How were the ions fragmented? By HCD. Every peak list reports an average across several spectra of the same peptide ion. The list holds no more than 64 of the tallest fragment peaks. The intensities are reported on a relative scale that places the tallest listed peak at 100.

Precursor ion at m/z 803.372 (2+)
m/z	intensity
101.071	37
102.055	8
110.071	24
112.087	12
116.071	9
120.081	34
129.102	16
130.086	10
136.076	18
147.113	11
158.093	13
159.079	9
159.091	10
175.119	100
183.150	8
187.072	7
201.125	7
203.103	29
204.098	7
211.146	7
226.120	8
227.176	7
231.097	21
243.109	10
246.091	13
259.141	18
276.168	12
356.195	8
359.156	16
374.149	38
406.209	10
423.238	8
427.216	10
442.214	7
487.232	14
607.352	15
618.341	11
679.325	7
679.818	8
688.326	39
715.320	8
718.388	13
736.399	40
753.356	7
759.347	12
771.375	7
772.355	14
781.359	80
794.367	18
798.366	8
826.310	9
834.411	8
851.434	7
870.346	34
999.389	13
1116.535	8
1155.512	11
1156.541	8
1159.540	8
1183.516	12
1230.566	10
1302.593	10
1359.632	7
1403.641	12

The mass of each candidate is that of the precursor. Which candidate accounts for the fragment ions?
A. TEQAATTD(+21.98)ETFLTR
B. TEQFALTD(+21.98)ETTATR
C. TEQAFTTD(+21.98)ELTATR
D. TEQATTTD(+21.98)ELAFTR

TEQATTTD(+21.98)ELAFTR, choice D. Totals of matched b and y ions: 5 for A, 5 for B, 5 for C and 11 for D.

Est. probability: 0.99
Matched peaks: [(175.119, "y1"), (736.399, "y6"), (688.326, "y12^2"), (101.071, "imm Q"), (870.346, "b8"), (120.081, "imm F"), (203.103, "a2"), (231.097, "b2"), (794.367, "precursor-H2O^2"), (259.141, "y2-NH3"), (359.156, "b3"), (607.352, "y5"), (999.389, "b9"), (158.093, "y1-NH3"), (718.388, "y6-H2O"), (1183.516, "b11"), (112.087, "imm R-NH3"), (276.168, "y2"), (1155.512, "a11"), (1230.566, "y11-NH3"), (406.209, "y3-NH3"), (423.238, "y3"), (715.320, "b7-H2O"), (679.818, "y12-NH3^2"), (102.055, "imm E"), (679.325, "y12-H2O^2")]